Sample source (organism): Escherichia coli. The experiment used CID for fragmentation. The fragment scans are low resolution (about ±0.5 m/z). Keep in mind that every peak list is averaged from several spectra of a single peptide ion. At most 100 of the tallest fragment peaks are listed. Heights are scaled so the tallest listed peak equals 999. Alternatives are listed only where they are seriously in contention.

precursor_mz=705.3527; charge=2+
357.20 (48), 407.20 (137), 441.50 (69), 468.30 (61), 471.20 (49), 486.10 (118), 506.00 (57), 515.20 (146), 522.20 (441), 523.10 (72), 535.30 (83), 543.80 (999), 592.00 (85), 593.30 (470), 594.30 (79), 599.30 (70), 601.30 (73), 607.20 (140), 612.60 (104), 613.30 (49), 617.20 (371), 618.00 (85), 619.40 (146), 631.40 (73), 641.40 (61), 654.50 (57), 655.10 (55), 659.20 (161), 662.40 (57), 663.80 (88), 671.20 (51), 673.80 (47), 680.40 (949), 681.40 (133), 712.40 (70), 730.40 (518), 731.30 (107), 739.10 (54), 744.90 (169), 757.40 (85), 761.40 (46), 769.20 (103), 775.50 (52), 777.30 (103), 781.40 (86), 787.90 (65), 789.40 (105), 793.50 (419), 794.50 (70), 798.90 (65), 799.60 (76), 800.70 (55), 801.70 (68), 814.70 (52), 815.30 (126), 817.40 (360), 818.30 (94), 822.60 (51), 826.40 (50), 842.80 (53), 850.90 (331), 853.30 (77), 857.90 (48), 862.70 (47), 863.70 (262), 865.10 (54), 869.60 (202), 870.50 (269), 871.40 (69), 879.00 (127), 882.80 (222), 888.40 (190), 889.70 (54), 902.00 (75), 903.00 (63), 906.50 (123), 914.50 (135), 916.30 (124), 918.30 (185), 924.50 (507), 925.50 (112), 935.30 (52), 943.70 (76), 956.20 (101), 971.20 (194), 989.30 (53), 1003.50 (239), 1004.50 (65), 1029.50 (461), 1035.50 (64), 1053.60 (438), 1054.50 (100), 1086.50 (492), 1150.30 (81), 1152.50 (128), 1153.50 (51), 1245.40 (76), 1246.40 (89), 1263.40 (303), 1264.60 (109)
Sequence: GAEVEMLSADFLK
P(correct): 99%
Mods: none | Calculated mass: 1408.6908 Da | Explained intensity: 47% | Bond coverage: 9 of 12
Fragment assignments: b4 = 357.20, y3 = 407.20, b5-H2O = 468.30, b5 = 486.10, y4 = 522.20, y4+i = 523.10, y5 = 593.30, y5+i = 594.30, b6-H2O = 599.30, b6 = 617.20, y11²⁺ = 641.40, y6-H2O = 662.40, y6 = 680.40, y6+i = 681.40, b7-H2O = 712.40, b7 = 730.40, b7+i = 731.30, y7-H2O = 775.50, a8 = 789.40, y7 = 793.50, y7+i = 794.50, b8 = 817.40, b8+i = 818.30, b9-H2O = 870.50, b9-H2O+i = 871.40, b9 = 888.40, y8-H2O = 906.50, y8 = 924.50, y8+i = 925.50, b10 = 1003.50, b10+i = 1004.50, y9-H2O = 1035.50, y9 = 1053.60, y9+i = 1054.50, y10 = 1152.50, y10+i = 1153.50